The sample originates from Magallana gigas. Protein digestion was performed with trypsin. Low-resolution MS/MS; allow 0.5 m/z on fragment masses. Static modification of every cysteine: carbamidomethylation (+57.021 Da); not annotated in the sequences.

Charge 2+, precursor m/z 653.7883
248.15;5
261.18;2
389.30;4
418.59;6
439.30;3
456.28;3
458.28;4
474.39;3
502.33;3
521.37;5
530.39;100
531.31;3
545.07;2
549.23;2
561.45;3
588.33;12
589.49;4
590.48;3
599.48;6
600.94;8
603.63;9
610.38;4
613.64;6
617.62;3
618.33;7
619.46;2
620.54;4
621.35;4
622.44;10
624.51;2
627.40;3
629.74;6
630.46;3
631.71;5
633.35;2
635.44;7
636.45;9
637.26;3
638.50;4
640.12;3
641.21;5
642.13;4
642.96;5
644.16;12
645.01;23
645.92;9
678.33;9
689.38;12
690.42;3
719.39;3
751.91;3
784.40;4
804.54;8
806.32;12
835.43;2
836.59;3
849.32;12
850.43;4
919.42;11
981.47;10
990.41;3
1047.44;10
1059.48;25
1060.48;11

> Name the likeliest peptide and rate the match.
#1 SCPLCTPVCGR: very strong

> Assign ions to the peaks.
y9²⁺ (530.39); y9 (1059.48); p-H2O²⁺ (645.01); y7 (849.32); y6 (689.38); y5 (588.33); y9 13C (1060.48); a9 (1047.44); b5 (618.33); b2 (248.15); b4 (458.28); y5 13C (589.49); y7 13C (850.43); b6 (719.39); y6 13C (690.42); b5 13C (619.46)

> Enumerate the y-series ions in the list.
y5, y6, y7 and y9.

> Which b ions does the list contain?
b2, b4, b5 and b6.

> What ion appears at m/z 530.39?
The m/z 530.39 peak is y9²⁺, meaning the last 9 residues (PLCTPVCGR), charge 2+.